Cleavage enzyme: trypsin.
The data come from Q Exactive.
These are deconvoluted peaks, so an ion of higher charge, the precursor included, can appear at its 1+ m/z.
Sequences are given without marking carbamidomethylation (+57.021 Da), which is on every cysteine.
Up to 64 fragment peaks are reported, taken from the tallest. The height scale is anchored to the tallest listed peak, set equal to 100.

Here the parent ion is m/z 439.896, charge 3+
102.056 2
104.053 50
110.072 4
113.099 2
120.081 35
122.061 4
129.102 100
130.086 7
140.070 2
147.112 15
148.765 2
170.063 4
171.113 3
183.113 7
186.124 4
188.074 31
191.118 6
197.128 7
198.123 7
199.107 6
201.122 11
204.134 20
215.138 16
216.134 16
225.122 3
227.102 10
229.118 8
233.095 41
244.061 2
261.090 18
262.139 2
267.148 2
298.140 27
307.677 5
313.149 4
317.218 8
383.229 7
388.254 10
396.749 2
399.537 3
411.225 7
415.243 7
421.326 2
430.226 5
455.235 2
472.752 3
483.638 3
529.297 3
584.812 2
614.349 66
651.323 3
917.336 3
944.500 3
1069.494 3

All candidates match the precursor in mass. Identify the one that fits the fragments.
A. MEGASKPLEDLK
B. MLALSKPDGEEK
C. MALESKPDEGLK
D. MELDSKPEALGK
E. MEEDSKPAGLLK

D, MELDSKPEALGK. Matched b and y fragment ions: 3 for A, 1 for B, 2 for C, 11 for D and 3 for E.

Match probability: 99%
Annotated peaks:
m/z 102.056: Imm-E
m/z 104.053: Imm-M
m/z 129.102: y1-H2O+
m/z 130.086: y1-NH3+
m/z 147.112: y1+
m/z 171.113: internal-LG
m/z 186.124: y2-H2O+
m/z 198.123: internal-SK-H2O
m/z 199.107: internal-PE-CO
m/z 201.122: internal-LD-CO
m/z 204.134: y2+
m/z 216.134: internal-SK
m/z 227.102: internal-PE
m/z 229.118: internal-LD
m/z 233.095: a2+
m/z 261.090: b2+
m/z 298.140: internal-PEA
m/z 307.677: y6++
m/z 317.218: y3+
m/z 388.254: y4+
m/z 411.225: internal-PEAL
m/z 415.243: y8++
m/z 472.752: y9++
m/z 529.297: y10++
m/z 584.812: y11-H2O++
m/z 614.349: y6+
m/z 944.500: y9+